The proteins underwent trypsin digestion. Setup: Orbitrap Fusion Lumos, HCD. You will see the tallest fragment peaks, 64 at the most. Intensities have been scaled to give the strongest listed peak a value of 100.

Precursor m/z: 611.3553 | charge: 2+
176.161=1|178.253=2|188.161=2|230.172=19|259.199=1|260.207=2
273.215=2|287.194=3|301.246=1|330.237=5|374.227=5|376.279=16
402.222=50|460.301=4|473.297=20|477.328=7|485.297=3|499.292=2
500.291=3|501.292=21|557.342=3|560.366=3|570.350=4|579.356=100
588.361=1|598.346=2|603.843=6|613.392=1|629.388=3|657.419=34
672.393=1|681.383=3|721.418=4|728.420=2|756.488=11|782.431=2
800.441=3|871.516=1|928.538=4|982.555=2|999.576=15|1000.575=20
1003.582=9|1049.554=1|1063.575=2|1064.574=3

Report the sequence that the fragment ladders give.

A precursor at m/z 611.3553 with charge 2+ means a neutral mass of 1220.696 Da.

y series (read from the C-terminus; start 19.018, water plus a proton):
y1 376.279: +357.261 = K(+229.16)
y2 477.328: +101.049 = T
y4 721.418: +244.090 = a gap (could be M(+15.99) + P, in either order)
The gap from the last y ion to the whole peptide (MH+) is 500.29, which corresponds to a gap (could be D + R, after taking off the terminal +229.16, in either order)

b ladder (N-terminus first), start = proton (1.007):
b1 287.194: +286.187 = G with the terminal +229.16
b2 402.222: +115.028 = D
b3 501.292: +99.070 = V
b4 598.346: +97.054 = P
Last b ion to MH+ minus water: 605.35 = a stretch of undetermined residues

Given the precursor mass, the b ion at 598.346 and the y ion at 477.328 break bonds that are 147.04 apart: M(+15.99)

Matched peptide: [TMT6plex]-GDVPM[Oxidation]TK[TMT6plex]. Calculated mass: 1220.684 Da.

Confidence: confident, 99%
Ions assigned: 230.172 [intact tag] | 259.199 [a1+] | 287.194 [b1+] | 374.227 [a2+] | 376.279 [y1+] | 402.222 [b2+] | 460.301 [y2-NH3+] | 473.297 [a3+] | 477.328 [y2+] | 501.292 [b3+] | 560.366 [y3-CH4SO+] | 570.350 [a4+] | 579.356 [prec-CH4SO++] | 598.346 [b4+] | 657.419 [y4-CH4SO+] | 681.383 [b5-CH4SO+] | 721.418 [y4+] | 756.488 [y5-CH4SO+] | 782.431 [b6-CH4SO+] | 871.516 [y6-CH4SO+]